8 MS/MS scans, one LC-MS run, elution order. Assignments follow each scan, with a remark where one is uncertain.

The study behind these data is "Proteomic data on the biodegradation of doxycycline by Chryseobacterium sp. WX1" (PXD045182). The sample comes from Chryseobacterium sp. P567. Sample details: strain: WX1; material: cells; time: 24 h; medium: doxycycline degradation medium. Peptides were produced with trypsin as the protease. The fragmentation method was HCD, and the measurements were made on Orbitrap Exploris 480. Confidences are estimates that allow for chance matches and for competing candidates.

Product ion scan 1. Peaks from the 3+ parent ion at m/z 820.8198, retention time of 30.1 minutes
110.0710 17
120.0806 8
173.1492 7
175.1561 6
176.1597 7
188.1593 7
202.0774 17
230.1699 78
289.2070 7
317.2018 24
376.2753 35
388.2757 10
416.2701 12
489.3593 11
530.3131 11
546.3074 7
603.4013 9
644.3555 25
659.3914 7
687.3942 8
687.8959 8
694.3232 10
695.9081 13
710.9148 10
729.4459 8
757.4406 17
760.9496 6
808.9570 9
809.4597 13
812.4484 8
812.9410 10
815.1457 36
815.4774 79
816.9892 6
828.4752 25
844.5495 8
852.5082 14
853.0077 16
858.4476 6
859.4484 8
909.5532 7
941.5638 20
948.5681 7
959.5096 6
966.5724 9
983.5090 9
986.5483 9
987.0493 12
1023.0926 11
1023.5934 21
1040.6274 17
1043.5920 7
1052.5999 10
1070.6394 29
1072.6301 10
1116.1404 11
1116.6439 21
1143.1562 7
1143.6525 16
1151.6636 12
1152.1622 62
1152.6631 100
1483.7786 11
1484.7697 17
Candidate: [+229.1629]-SVNNIALVHGRPEQLNLK[+229.1629]
Certainty: high, 99%
Modified residues: a TMT 6/10/11-plex tag on the N-terminus and a TMT 6/10/11-plex tag on K18
Molecular formula: C103[13C]8H188N30[15N]2O30
Explained intensity: 60%
Backbone bonds with an ion: 13 of 17
Specificity: one end was not made by the enzyme
Annotation:
m/z 110.0710: immonium H
m/z 230.1699: tag ion
m/z 289.2070: a1
m/z 317.2018: b1
m/z 376.2753: y1
m/z 388.2757: a2
m/z 416.2701: b2
m/z 489.3593: y2
m/z 530.3131: b3
m/z 603.4013: y3
m/z 644.3555: b4
m/z 687.3942: b11-NH3++
m/z 687.8959: b11-NH3++ M+1
m/z 695.9081: b11++
m/z 710.9148: y10++
m/z 729.4459: a5
m/z 757.4406: b5
m/z 808.9570: b13++
m/z 809.4597: b13++ M+1
m/z 815.1457: p-NH3+++
m/z 815.4774: p-NH3+++ M+1
m/z 816.9892: y12++
m/z 828.4752: b6
m/z 844.5495: y5
m/z 852.5082: y13++
m/z 853.0077: y13++ M+1
m/z 941.5638: b7
m/z 986.5483: b16++
m/z 987.0493: b16++ M+1
m/z 1023.0926: y16++
m/z 1023.5934: b8-NH3
m/z 1040.6274: b8
m/z 1070.6394: y7
m/z 1072.6301: y17++

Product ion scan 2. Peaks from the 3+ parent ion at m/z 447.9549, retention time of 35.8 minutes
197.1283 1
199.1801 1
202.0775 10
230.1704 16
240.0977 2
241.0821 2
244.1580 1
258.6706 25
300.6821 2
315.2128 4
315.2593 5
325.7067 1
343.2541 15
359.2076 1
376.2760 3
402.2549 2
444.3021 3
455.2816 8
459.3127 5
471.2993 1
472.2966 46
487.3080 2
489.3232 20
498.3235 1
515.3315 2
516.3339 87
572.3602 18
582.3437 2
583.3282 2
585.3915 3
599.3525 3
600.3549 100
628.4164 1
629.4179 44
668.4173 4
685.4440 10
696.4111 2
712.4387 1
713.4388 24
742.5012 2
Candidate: [+229.1629]-IEQILGT[-18.0106]K[+229.1629]
Certainty: fairly high, 90%
Modified residues: a TMT 6/10/11-plex tag on the N-terminus, dehydration on T7 and a TMT 6/10/11-plex tag on K8
Molecular formula: C56[13C]8H110N12[15N]2O16
Explained intensity: 86%
Backbone bonds with an ion: 7 of 7
Annotation:
m/z 230.1704: tag ion
m/z 258.6706: y3++
m/z 315.2128: y4++
m/z 315.2593: a1
m/z 343.2541: b1
m/z 376.2760: y1
m/z 444.3021: a2
m/z 459.3127: y2
m/z 472.2966: b2
m/z 498.3235: y3-H2O
m/z 516.3339: y3
m/z 572.3602: a3
m/z 582.3437: b3-H2O
m/z 583.3282: b3-NH3
m/z 600.3549: b3
m/z 629.4179: y4
m/z 685.4440: a4
m/z 696.4111: b4-NH3
m/z 713.4388: b4
m/z 742.5012: y5

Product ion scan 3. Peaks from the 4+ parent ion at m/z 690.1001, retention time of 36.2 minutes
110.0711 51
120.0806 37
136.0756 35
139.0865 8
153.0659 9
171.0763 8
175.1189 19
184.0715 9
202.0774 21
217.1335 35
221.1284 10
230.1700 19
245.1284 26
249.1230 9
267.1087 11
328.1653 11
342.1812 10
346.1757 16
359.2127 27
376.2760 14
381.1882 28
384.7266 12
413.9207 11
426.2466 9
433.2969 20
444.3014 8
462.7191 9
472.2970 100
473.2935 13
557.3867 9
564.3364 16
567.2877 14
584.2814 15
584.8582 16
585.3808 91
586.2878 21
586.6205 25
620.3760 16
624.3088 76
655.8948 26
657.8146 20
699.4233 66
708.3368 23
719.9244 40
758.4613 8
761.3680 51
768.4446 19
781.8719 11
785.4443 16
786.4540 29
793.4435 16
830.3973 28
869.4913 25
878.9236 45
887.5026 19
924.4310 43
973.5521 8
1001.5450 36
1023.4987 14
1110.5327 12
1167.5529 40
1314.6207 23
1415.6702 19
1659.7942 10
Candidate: [+229.1629]-ELINSTNPPFTYGAVYHGGTYAR
Certainty: high, 99%
Modified residues: a TMT 6/10/11-plex tag on the N-terminus
Molecular formula: C123[13C]4H186N31[15N]O37
Explained intensity: 77%
Backbone bonds with an ion: 17 of 22
Protein match: Insulinase family protein (EG352_10860, A0AAD0YVX6)
Specificity: one end was not made by the enzyme
Annotation:
m/z 110.0711: immonium H
m/z 120.0806: immonium F
m/z 136.0756: immonium Y
m/z 175.1189: y1
m/z 217.1335: internal PF-CO
m/z 221.1284: internal FT-CO
m/z 230.1700: tag ion
m/z 245.1284: internal PF
m/z 249.1230: internal FT
m/z 328.1653: internal PFT-H2O
m/z 342.1812: internal PPF
m/z 346.1757: internal PFT
m/z 359.2127: b1
m/z 381.1882: y7++
m/z 444.3014: a2
m/z 462.7191: y8++
m/z 472.2970: b2
m/z 557.3867: a3
m/z 567.2877: y5
m/z 585.3808: b3
m/z 586.2878: y16+++
m/z 586.6205: y16+++ M+1
m/z 624.3088: y6
m/z 657.8146: y12++
m/z 699.4233: b4
m/z 708.3368: y13++
m/z 758.4613: a5
m/z 761.3680: y7
m/z 768.4446: b5-H2O
m/z 781.8719: y14++
m/z 786.4540: b5
m/z 830.3973: y15++
m/z 869.4913: b6-H2O
m/z 878.9236: y16++
m/z 887.5026: b6
m/z 924.4310: y8
m/z 973.5521: a7
m/z 1001.5450: b7
m/z 1023.4987: y9
m/z 1314.6207: y12
m/z 1415.6702: y13
m/z 1659.7942: y15

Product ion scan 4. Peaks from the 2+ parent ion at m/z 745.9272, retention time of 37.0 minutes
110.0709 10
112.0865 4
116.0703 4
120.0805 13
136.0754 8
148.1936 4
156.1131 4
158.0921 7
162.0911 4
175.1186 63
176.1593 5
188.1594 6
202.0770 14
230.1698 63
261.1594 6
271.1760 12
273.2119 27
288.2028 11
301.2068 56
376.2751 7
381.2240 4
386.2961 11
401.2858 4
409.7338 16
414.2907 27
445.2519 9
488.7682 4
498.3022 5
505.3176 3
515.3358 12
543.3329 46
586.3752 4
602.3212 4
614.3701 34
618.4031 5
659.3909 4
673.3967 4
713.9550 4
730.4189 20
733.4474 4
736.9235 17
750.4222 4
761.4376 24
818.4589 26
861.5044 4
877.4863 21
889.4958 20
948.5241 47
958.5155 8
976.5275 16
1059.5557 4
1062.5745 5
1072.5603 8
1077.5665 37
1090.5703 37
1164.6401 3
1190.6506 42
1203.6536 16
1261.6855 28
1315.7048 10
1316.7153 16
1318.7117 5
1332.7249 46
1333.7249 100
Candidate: [+229.1629]-ALEAFGASNILR
Certainty: high, 99%
Modified residues: a TMT 6/10/11-plex tag on the N-terminus
Molecular formula: C64[13C]4H112N17[15N]O19
Explained intensity: 68%
Backbone bonds with an ion: 11 of 11
Specificity: one end was not made by the enzyme
Annotation:
m/z 112.0865: immonium R-NH3
m/z 120.0805: immonium F
m/z 158.0921: y1-NH3
m/z 175.1186: y1
m/z 230.1698: tag ion
m/z 271.1760: y2-NH3
m/z 273.2119: a1
m/z 288.2028: y2
m/z 301.2068: b1
m/z 386.2961: a2
m/z 401.2858: y3
m/z 414.2907: b2
m/z 498.3022: y4-NH3
m/z 543.3329: b3
m/z 586.3752: a4
m/z 614.3701: b4
m/z 673.3967: y6
m/z 730.4189: y7
m/z 733.4474: a5
m/z 736.9235: p-H2O++
m/z 761.4376: b5
m/z 818.4589: b6
m/z 861.5044: a7
m/z 877.4863: y8
m/z 889.4958: b7
m/z 948.5241: y9
m/z 958.5155: b8-H2O
m/z 976.5275: b8
m/z 1059.5557: y10-H2O
m/z 1062.5745: a9
m/z 1072.5603: b9-H2O
m/z 1077.5665: y10
m/z 1090.5703: b9
m/z 1190.6506: y11
m/z 1203.6536: b10

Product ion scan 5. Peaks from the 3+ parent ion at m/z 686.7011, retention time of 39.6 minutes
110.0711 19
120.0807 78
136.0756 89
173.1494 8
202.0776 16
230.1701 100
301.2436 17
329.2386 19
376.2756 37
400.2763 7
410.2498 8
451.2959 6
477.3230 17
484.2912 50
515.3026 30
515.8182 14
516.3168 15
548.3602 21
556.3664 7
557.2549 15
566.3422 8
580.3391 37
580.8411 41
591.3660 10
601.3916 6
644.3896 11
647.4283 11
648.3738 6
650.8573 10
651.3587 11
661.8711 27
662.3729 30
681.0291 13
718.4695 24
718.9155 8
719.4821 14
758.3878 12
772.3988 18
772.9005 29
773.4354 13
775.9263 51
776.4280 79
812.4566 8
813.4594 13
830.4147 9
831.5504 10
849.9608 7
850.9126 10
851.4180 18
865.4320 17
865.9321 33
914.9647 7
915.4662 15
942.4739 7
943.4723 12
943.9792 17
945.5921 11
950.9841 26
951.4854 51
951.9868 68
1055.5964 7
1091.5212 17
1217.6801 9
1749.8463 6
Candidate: [+229.1629]-VADNEFADLLQSQK[+229.1629] + a sodium ion in place of a proton (+21.982 Da) (site open)
Certainty: fairly high, 90%
Annotation:
m/z 120.0807: immonium F
m/z 230.1701: tag ion
m/z 301.2436: a1
m/z 329.2386: b1
m/z 376.2756: y1
m/z 400.2763: b2
m/z 515.3026: b3
m/z 591.3660: y3
m/z 650.8573: y9++
m/z 651.3587: y9++ M+1
m/z 681.0291: p-NH3+++
m/z 758.3878: b5
m/z 772.3988: y11++
m/z 772.9005: y11++ M+1
m/z 865.4320: y13++
m/z 865.9321: y13++ M+1
m/z 945.5921: y6

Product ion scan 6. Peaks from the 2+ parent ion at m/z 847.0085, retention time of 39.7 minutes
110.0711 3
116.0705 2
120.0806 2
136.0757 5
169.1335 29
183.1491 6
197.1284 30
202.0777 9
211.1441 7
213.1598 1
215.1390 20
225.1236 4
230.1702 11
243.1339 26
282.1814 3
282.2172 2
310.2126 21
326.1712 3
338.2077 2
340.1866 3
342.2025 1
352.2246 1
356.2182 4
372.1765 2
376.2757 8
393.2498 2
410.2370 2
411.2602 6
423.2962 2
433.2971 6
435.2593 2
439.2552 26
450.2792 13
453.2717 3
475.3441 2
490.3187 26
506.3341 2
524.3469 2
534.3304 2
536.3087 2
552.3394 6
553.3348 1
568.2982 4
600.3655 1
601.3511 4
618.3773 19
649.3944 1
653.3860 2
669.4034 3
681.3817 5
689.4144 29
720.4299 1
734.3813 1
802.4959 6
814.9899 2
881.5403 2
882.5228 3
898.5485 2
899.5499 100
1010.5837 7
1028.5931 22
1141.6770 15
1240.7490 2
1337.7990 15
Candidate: ELLPVLEPIAQGGK[+229.1629]
Certainty: high, 99%
Modified residues: a TMT 6/10/11-plex tag on K14
Molecular formula: C75[13C]4H134N17[15N]O22
Explained intensity: 89%
Backbone bonds with an ion: 12 of 13
Annotation:
m/z 169.1335: internal PV-CO
m/z 183.1491: internal LP-CO
m/z 197.1284: internal PV
m/z 211.1441: internal LP
m/z 213.1598: internal VL
m/z 215.1390: a2
m/z 225.1236: b2-H2O
m/z 230.1702: tag ion
m/z 243.1339: b2
m/z 282.1814: internal PIA
m/z 310.2126: internal LPV
m/z 338.2077: b3-H2O
m/z 340.1866: internal LEP
m/z 342.2025: internal VLE
m/z 356.2182: b3
m/z 376.2757: y1
m/z 410.2370: internal PIAQ
m/z 423.2962: internal LLPV
m/z 433.2971: y2
m/z 435.2593: b4-H2O
m/z 439.2552: internal PVLE
m/z 450.2792: y7++
m/z 453.2717: b4
m/z 490.3187: y3
m/z 524.3469: a5
m/z 534.3304: b5-H2O
m/z 536.3087: internal PVLEP
m/z 552.3394: b5
m/z 600.3655: y4-H2O
m/z 601.3511: y4-NH3
m/z 618.3773: y4
m/z 649.3944: internal PVLEPI
m/z 669.4034: y11++
m/z 689.4144: y5
m/z 802.4959: y6
m/z 882.5228: y7-NH3
m/z 899.5499: y7
m/z 1010.5837: y8-H2O
m/z 1028.5931: y8
m/z 1141.6770: y9
m/z 1240.7490: y10
m/z 1337.7990: y11

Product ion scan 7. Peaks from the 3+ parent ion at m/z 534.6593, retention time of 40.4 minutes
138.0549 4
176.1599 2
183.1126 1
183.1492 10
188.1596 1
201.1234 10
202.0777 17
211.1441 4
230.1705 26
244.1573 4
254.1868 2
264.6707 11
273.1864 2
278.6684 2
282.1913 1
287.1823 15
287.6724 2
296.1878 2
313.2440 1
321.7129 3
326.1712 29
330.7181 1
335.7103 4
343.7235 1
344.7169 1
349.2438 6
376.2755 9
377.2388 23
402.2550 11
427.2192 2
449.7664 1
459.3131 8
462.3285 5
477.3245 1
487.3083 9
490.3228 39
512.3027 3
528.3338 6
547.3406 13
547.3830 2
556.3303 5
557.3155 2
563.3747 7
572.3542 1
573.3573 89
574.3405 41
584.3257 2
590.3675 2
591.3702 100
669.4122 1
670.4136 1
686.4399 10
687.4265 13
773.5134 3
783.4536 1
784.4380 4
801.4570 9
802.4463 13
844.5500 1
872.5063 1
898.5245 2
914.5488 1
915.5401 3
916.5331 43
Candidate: [+229.1629]-FLTPLDINT[-18.0106]K[+229.1629]
Certainty: fairly high, 90%
Modified residues: a TMT 6/10/11-plex tag on the N-terminus, dehydration on T9 and a TMT 6/10/11-plex tag on K10
Molecular formula: C70[13C]8H126N14[15N]2O19
Explained intensity: 68%
Backbone bonds with an ion: 8 of 9
Protein match: Small ribosomal subunit protein bS18 (rpsR, A0A1Z3W0Y0)
Annotation:
m/z 183.1492: internal PL-CO
m/z 211.1441: internal PL
m/z 230.1705: tag ion
m/z 278.6684: y3-NH3++
m/z 287.1823: y3++
m/z 326.1712: internal PLD
m/z 343.7235: y4++
m/z 349.2438: a1
m/z 376.2755: y1
m/z 377.2388: b1
m/z 427.2192: internal TPLD
m/z 459.3131: y2
m/z 462.3285: a2
m/z 490.3228: b2
m/z 556.3303: y3-NH3
m/z 563.3747: a3
m/z 573.3573: y3
m/z 591.3702: b3
m/z 669.4122: y4-NH3
m/z 670.4136: b4-H2O
m/z 686.4399: y4
m/z 783.4536: y5-H2O
m/z 784.4380: y5-NH3
m/z 898.5245: b6-H2O
m/z 914.5488: y6
m/z 916.5331: b6

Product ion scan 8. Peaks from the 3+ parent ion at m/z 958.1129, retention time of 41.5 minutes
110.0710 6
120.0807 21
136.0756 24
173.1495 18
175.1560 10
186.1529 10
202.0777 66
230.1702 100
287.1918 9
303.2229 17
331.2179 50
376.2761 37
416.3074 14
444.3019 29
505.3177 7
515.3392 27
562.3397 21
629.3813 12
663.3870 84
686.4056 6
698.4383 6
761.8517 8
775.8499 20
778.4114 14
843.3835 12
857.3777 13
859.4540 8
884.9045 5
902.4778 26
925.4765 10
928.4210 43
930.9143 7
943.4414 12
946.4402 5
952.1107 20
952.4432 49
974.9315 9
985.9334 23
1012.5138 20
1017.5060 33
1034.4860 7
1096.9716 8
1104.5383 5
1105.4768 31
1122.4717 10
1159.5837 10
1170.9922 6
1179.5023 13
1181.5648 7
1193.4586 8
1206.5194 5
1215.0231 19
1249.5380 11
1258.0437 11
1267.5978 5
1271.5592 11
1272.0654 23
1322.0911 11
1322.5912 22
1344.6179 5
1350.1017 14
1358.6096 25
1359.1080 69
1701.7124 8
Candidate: none found